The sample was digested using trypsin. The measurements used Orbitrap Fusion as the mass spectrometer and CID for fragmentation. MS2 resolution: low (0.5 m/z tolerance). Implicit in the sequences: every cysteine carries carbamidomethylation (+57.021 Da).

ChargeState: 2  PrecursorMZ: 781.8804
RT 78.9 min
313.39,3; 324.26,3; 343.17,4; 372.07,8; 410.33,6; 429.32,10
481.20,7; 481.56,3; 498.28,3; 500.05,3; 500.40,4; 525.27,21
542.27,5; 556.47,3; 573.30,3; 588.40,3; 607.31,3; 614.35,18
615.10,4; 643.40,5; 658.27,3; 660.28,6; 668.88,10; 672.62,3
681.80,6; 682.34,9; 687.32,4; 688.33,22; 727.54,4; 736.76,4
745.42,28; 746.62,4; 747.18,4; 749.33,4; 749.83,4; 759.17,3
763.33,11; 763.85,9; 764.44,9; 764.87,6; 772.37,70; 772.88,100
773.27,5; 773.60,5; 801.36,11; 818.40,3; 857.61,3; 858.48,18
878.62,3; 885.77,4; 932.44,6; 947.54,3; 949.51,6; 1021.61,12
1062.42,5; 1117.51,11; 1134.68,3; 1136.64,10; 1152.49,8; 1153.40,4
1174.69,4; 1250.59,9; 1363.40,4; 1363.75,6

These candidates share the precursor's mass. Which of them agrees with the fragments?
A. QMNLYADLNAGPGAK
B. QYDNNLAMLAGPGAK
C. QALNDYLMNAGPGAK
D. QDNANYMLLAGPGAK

QALNDYLMNAGPGAK, candidate C. Per candidate, the matched b and y ions number 7 for A, 4 for B, 16 for C and 6 for D.

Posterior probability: 99%
Peak annotations: 313.39 = b3, 410.33 = b4-17, 429.32 = y5, 500.40 = y6, 525.27 = b5-17, 542.27 = b5, 614.35 = y7, 682.34 = y13^2, 687.32 = b6-18, 688.33 = b6-17, 745.42 = y8, 746.62 = y8 isotope, 772.88 = precursor-18^2, 801.36 = b7-17, 818.40 = b7, 858.48 = y9, 932.44 = b8-17, 949.51 = b8, 1021.61 = y10, 1117.51 = b10-17, 1134.68 = b10, 1136.64 = y11, 1250.59 = y12, 1363.75 = y13